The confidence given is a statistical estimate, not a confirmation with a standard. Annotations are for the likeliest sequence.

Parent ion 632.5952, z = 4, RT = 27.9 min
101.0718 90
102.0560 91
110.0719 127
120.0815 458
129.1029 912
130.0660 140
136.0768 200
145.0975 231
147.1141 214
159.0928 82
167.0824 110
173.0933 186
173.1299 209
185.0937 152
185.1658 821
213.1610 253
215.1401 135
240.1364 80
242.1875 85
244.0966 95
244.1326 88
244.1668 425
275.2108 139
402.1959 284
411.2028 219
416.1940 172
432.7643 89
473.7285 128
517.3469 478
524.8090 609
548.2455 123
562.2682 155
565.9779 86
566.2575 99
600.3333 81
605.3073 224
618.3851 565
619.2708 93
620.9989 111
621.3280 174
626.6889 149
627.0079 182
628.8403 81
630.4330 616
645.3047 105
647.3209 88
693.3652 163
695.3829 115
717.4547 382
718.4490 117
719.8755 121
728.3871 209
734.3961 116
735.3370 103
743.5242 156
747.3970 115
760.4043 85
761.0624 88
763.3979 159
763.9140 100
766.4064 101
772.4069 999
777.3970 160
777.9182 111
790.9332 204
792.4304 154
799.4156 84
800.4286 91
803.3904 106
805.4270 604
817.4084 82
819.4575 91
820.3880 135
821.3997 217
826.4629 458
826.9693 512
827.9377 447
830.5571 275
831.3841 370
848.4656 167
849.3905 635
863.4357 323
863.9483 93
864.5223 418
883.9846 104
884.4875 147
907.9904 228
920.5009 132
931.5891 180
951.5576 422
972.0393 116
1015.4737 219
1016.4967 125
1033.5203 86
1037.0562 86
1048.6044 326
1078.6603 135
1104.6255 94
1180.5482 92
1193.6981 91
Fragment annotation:
147.1141 y1 +K
517.3469 y4 +TRI
630.4330 y5 +L
743.5242 y6 +I
830.5571 y7 +S
931.5891 y8 +T
1078.6603 y9 +F
1193.6981 y10 +D
790.9332 y14²⁺
826.4629 y15²⁺ +A
907.9904 y16²⁺ +Y
972.0393 y17²⁺ +K
772.4069 y20³⁺ +DQE
805.4270 y21³⁺ +V
213.1610 b2 +IV
129.1029 y1-H2O
242.1875 y2-H2O
695.3829 b6-H2O
1016.4967 b9-H2O
185.1658 a2
101.0718 imm. Q
102.0560 imm. E
120.0815 imm. F
136.0768 imm. Y
826.9693 y15²⁺ M+1
Rank 1: IVDQEKYASGDKDFTSILTRIK, firm
Modified residues: none
Theoretical neutral mass: 2526.3330 Da
Precursor mass error: +7.4 ppm
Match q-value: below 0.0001
Neutral mass: 2526.352 Da

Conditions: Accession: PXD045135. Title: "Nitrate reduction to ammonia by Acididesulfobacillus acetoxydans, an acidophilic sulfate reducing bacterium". The sample was taken from Acididesulfobacillus acetoxydans. Sample details: strain: DSM 29876; material: cells; medium: anoxic basal medium with glycerol and yeast extract; time: mid-exponential phase; treatment: sulfate as electron acceptor (20 mM sulfate). Digestion enzyme: trypsin. Run on Orbitrap Exploris 480, fragmented with HCD.